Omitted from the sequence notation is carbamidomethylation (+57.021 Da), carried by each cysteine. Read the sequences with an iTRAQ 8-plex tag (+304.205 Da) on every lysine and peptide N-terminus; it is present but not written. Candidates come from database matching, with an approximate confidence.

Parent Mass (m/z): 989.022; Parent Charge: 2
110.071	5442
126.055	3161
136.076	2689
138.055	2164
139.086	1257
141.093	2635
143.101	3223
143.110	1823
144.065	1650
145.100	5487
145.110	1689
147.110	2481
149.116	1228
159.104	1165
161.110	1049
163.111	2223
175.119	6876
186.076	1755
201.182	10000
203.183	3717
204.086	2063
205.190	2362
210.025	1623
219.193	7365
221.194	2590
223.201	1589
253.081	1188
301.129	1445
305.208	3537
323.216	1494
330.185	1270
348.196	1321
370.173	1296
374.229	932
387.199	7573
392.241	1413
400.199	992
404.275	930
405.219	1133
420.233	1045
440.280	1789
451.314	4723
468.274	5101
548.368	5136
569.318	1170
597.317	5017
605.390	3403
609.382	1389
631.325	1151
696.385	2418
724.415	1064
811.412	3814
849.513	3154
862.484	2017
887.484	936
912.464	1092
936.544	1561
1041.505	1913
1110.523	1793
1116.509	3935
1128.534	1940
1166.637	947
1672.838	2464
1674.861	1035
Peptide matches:
* YEVDTESPFGPK | 99%
Calculated mass: 1976.0352 Da | Bonds covered: 10 of 11 | From protein: GST-N-Metaxin-like protein (C7M84_014965, A0A3R7NUD5) | Position in protein: 85-96
Peak annotations:
ion	m/z
y1	451.314
y2	548.368
y3	605.390
y5	849.513
y6	936.544
y8	1166.637
b1	468.274
b2	597.317
b3	696.385
b4	811.412
b5	912.464
b6	1041.505
b7	1128.534
b7-18	1110.523
a1	440.280
a2	569.318
immonium Y	136.076

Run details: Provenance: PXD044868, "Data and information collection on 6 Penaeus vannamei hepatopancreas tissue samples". The sample analysed here came from Penaeus vannamei. Sample conditions: material: hepatopancreas; treatment: white spot syndrome virus infection; time: 12 h post infection. Digestion enzyme: trypsin. Mass spectrometer used: Q Exactive HF.